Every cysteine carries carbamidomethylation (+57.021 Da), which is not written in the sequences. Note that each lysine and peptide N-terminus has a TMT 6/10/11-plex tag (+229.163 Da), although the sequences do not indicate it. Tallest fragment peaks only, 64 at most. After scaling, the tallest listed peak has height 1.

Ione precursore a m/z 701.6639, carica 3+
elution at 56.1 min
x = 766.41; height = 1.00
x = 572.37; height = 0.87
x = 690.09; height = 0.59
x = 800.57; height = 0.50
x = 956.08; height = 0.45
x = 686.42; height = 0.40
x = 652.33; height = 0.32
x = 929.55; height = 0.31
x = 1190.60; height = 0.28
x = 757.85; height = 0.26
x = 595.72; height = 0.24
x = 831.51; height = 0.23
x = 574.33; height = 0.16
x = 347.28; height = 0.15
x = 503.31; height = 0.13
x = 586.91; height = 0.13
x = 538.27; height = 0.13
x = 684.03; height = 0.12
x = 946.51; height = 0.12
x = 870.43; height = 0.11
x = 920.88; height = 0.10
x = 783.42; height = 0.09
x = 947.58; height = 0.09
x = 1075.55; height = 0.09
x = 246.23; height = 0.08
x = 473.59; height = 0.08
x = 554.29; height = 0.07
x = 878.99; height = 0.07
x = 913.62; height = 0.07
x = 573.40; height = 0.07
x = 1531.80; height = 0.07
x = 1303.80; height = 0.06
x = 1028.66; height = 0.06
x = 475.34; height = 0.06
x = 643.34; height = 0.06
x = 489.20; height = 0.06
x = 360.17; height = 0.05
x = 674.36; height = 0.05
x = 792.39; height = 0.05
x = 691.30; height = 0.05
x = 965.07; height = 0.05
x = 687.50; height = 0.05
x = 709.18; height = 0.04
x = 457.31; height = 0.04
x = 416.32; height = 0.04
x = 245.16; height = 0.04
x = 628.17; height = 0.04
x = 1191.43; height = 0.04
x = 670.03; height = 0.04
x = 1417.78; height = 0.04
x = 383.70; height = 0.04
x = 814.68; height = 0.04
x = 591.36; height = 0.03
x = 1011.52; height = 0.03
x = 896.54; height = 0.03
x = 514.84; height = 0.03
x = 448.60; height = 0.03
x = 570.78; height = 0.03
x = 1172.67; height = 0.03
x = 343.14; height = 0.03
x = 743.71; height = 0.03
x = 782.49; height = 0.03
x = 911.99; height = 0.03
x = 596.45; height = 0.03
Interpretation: SADAQEDEDLNNPQTAR (0.99)
Monoisotopic mass: 2101.9715 Da; Mass error: -0.8 ppm; Protein: Narbonolide/10-deoxymethynolide synthase PikA1 (PAPYR_8948, A0ABQ8U9J5); Taxon: Paratrimastix pyriformis; Precursor neutral mass: 2101.970 Da
Fragment assignments:
246.23 → y2
347.28 → y3
503.31 → b3
514.84 → y9^2
538.27 → b8^2
554.29 → y5-H2O
572.37 → y5
573.40 → y5 13C
574.33 → b4
586.91 → b9-H2O^2
595.72 → b9^2
643.34 → b10-H2O^2
652.33 → b10^2
686.42 → y6
687.50 → y6 13C
766.41 → b12^2
782.49 → y7-H2O
783.42 → y7-NH3
800.57 → y7
831.51 → b6
878.99 → b14^2
896.54 → y8-NH3
913.62 → y8
920.88 → b15-H2O^2 or b15-NH3^2
929.55 → b15^2
946.51 → b7
956.08 → b16-H2O^2
965.07 → b16^2
1011.52 → y9-NH3
1028.66 → y9
1075.55 → b8
1190.60 → b9
1191.43 → b9 13C
1303.80 → b10
1417.78 → b11
1531.80 → b12

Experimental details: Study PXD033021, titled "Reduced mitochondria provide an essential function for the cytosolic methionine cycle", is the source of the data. Sample organism: Paratrimastix pyriformis. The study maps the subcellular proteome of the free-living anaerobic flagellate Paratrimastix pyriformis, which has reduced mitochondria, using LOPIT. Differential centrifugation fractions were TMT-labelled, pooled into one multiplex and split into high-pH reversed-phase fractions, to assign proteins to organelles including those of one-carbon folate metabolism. Sample details: material: cells; tmt channels: differential centrifugation subcellular fractions (LOPIT). Peptides were produced with trypsin as the protease. Note that the data were acquired on Orbitrap Fusion with CID fragmentation. Fragment m/z values are accurate only to about 0.5.